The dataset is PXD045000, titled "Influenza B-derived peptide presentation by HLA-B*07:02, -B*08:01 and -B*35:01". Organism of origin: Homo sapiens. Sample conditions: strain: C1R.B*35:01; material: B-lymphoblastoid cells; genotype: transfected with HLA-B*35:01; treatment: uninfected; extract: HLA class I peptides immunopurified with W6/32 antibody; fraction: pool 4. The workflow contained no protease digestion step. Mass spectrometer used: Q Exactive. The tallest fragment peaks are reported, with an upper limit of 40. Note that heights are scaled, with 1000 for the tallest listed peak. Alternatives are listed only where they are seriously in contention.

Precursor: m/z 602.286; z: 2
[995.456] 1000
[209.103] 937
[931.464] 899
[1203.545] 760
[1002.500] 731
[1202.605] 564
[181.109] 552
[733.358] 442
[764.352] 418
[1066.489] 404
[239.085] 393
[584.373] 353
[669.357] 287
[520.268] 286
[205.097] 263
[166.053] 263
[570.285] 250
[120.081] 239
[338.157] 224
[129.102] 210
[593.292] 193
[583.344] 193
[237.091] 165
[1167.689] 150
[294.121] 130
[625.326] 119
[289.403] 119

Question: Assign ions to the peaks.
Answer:
120.081 Imm-F
166.053 y1+
181.109 a2+
209.103 b2+
237.091 y2+
338.157 b3-H2O+
570.285 prec-CH4SO++
733.358 y7+
764.352 b7-NH3+
931.464 y9-CH4SO+
995.456 y9+
1002.500 y10-CH4SO+
1066.489 y10+

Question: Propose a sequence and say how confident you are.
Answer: HAFDGRPSVAM(+15.99) (0.99)

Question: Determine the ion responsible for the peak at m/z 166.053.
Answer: m/z: 166.053 | Ion: y1+ | Description: the last residue (M), charge 1+

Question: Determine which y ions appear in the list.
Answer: y1, y2, y7, y9 and y10.

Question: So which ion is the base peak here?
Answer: m/z 995.456, ion y9+, the last 9 residues (FDGRPSVAM), charge 1+.

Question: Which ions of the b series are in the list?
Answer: b2.